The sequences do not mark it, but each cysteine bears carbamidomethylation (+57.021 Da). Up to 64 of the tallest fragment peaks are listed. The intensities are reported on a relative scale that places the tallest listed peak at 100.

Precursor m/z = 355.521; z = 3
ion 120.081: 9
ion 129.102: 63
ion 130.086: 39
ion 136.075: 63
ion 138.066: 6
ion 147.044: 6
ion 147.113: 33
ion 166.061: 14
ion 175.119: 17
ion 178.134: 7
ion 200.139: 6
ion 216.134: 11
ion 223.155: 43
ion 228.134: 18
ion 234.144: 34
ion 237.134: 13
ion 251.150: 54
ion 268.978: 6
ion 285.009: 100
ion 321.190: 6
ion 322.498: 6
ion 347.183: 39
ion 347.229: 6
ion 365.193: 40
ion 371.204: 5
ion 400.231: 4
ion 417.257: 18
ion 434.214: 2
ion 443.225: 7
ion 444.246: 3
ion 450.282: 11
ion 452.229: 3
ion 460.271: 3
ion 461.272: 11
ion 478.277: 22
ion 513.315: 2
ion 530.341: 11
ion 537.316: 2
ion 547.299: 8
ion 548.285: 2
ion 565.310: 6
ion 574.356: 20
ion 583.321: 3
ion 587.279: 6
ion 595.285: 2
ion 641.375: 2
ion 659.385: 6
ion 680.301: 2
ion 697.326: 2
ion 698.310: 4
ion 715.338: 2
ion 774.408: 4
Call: VHLQSEHSK
ID confidence: 98%
Also possible: nothing close
PTMs: none
Calculated monoisotopic mass: 1063.5411 Da
Explained intensity: 34%
Backbone bonds with an ion: 8 of 8
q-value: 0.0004
Neutral mass: 1063.541 Da
Order not shown by the fragments: none
Peak assignments: 147.113 y1, 234.144 y2, 371.204 y3, 587.279 y5, 715.338 y6, 322.498 y8+++, 237.134 b2, 478.277 b4, 565.310 b5, 129.102 y1-H2O, 130.086 y1-NH3, 216.134 y2-H2O, 697.326 y6-H2O, 698.310 y6-NH3, 460.271 b4-H2O, 547.299 b5-H2O, 548.285 b5-NH3, 450.282 a4, 537.316 a5
Apparently also in the isolation window: YEDEINKR, 3+, precursor 356.18. Ions: 175.119 y1, 417.257 y3, 530.341 y4, 659.385 y5, 774.408 y6

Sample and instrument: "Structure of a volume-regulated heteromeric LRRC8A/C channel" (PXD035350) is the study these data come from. Species in the dataset: Homo sapiens and Mus musculus. Protein cleavage by trypsin. Tandem mass spectra were obtained on Orbitrap Exploris 480.